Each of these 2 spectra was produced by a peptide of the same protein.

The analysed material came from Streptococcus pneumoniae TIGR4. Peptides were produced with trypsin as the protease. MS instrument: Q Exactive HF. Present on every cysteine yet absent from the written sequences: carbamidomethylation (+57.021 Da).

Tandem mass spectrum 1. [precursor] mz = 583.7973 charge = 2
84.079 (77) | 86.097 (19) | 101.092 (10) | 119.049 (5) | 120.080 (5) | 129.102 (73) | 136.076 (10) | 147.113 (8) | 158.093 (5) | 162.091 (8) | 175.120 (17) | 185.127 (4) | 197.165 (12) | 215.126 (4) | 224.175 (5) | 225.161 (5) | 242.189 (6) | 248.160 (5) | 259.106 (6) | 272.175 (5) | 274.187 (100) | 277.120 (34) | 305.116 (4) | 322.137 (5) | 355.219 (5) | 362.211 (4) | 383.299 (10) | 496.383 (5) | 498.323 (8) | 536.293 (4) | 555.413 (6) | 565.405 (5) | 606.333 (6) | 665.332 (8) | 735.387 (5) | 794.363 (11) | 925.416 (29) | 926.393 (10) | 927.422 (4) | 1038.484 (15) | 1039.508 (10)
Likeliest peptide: KLMEEFDVR (prob. 99%)
Peak assignments: 175.120 y1+; 274.187 y2+; 536.293 y4+; 665.332 y5+; 794.363 y6+; 925.416 y7+; 1038.484 y8+; 242.189 b2+; 158.093 y1-NH3+; 224.175 b2-H2O+; 225.161 b2-NH3+; 355.219 b3-H2O+; 277.120 int EF; 86.097 imm L/I; 120.080 imm F

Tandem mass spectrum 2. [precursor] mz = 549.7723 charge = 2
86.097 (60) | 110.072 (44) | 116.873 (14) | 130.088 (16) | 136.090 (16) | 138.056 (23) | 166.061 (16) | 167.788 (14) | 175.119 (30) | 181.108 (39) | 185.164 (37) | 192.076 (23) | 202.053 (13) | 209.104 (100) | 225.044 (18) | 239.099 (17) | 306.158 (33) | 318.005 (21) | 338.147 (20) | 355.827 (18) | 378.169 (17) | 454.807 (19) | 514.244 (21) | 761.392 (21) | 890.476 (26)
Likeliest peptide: AHENVIEMR (prob. 99%)
Peak assignments: 175.119 y1+; 306.158 y2+; 761.392 y6+; 514.244 y8++; 209.104 b2+; 338.147 b3+; 181.108 a2+; 86.097 imm L/I; 110.072 imm H

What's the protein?
Sugar ABC transporter, ATP-binding protein (SP_0846, A0A0H2UPF8).

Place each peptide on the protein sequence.
AHENVIEMR (2-10), KLMEEFDVR (385-393).

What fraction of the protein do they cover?
They cover 18 of 511 residues (4%).